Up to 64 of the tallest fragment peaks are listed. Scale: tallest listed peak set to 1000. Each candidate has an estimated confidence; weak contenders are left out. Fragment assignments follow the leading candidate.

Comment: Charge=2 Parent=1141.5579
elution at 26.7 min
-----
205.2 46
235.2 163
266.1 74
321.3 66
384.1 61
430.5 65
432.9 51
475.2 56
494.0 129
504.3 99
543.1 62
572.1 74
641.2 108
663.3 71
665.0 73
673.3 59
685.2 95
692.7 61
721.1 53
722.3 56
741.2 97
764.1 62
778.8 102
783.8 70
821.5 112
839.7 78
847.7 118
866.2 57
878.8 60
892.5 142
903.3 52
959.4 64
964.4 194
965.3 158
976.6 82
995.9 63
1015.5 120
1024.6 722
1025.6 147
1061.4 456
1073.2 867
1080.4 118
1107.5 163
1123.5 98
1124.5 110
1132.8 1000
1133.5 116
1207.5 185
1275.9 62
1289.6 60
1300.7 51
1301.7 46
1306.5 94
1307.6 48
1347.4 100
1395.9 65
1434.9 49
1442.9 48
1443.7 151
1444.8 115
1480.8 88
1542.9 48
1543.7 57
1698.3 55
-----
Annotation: y4 at 494.0 | y9 at 964.4 | y11 at 1207.5 | y12 at 1306.5 | y13 at 1443.7 | y16++ at 878.8 | y18++ at 995.9 | y19++ at 1024.6 | y20++ at 1073.2 | b2 at 235.2 | b6 at 641.2 | b9 at 976.6 | y10-H2O at 1061.4 | y12-NH3 at 1289.6 | y19-H2O++ at 1015.5 | b12-H2O at 1300.7 | b15-NH3 at 1543.7 | y15++ or b8-H2O at 821.5 | prec-H2O++ at 1132.8 | y12 13C at 1307.6 | y13 13C at 1444.8
Potential peptides:
  HPGSFDVVHVKDANGNNFATR (99%)
Monoisotopic mass: 2281.0988 Da; Precursor error: +1.1 ppm; Share of listed intensity explained: 58%; Cleavages seen: 10 of 20; Residues whose order the peaks leave open: S4-F5, K11-D12, A13-N17, F18-R21

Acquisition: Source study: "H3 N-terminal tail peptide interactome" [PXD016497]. The sample was taken from Xenopus laevis. Conditions of this sample: material: egg extract; extract: biotinylated H3.3 N-terminal tail peptide pull-down, streptavidin beads. Enzyme used for proteolysis: trypsin. Spectra from Orbitrap Fusion, fragmentation method HCD. Fragment tolerance: 0.5 m/z.